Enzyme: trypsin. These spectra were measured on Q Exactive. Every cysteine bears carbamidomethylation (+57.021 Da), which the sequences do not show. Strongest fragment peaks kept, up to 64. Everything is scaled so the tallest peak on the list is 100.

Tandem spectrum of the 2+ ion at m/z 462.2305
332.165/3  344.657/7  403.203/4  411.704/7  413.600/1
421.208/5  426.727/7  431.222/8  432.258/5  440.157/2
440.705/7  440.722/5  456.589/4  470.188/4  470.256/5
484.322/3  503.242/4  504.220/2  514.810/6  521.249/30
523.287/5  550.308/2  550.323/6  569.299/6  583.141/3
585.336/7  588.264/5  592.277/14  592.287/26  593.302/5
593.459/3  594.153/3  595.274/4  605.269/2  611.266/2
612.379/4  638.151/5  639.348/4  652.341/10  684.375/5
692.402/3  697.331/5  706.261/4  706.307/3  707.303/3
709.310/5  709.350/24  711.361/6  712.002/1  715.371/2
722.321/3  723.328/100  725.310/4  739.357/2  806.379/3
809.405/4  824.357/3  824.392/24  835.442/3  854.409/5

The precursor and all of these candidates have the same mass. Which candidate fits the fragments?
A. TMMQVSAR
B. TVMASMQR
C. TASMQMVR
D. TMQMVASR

B. Looking at matched b and y ions, we get 2 for A, 6 for B, 1 for C and 2 for D.

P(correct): 0.90
Assigned peaks:
723.328  y_6
521.249  y_4
592.287  y_5
411.704  y_7^2+
403.203  b_4
503.242  y_4-H2O
332.165  b_3
706.307  y_6-NH3
504.220  y_4-NH3